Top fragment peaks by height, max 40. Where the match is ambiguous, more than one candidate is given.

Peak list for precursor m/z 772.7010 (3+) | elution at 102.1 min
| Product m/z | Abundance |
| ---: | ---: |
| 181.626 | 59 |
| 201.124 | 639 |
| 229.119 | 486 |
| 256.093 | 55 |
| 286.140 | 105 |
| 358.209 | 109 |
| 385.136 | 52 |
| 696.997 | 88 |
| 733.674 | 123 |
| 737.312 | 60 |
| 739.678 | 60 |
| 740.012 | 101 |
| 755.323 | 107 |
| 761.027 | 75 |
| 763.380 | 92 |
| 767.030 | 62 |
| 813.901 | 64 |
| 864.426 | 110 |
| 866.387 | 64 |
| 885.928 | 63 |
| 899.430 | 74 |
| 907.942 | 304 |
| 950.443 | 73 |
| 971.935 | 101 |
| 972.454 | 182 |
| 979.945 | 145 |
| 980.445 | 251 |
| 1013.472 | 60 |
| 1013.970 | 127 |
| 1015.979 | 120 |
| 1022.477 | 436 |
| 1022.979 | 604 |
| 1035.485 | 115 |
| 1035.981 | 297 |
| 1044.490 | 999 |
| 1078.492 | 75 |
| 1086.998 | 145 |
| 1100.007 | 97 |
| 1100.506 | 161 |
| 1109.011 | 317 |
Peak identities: none made
Candidate peptides: unidentified

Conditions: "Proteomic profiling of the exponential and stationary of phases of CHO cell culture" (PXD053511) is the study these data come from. Sample organism: Cricetulus griseus. Experimental condition: strain: CHO-K1GS (non-antibody producing); material: cell pellet; medium: CD FortiCHO with 4 mM L-glutamine; treatment: cycloheximide before harvest; dose: 100 µg/ml for 5 min; time: 96 h (exponential phase). Protein digestion was performed with trypsin. Precursors were fragmented using HCD; instrument: Orbitrap Eclipse.